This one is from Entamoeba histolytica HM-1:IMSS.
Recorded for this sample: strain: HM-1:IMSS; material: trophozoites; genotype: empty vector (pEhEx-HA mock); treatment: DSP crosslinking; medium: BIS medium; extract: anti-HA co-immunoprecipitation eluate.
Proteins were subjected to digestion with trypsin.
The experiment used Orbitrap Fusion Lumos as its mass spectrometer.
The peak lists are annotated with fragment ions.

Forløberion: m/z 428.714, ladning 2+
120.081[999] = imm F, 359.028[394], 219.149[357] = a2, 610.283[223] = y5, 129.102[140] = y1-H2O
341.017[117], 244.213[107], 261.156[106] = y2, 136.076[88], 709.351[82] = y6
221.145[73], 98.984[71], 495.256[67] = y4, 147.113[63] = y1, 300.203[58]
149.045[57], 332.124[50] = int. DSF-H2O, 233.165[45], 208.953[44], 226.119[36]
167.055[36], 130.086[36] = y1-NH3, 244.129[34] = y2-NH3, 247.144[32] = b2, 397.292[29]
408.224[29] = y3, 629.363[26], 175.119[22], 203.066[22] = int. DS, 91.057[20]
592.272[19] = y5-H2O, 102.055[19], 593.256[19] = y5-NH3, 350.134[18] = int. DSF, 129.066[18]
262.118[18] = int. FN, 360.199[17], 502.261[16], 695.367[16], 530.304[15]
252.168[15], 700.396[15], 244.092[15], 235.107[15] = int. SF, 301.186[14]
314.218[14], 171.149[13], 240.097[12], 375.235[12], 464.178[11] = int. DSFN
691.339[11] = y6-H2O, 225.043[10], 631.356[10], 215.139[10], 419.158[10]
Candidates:
1) FVDSFNK, 99%
Calculated mass: 855.4127 Da | Explained intensity: 61% | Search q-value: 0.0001 | Source protein: Cysteine proteinase 2 (CP2, Q01958) | Protein positions: 45-51 | Taxon: Entamoeba histolytica | Neutral mass: 855.413 Da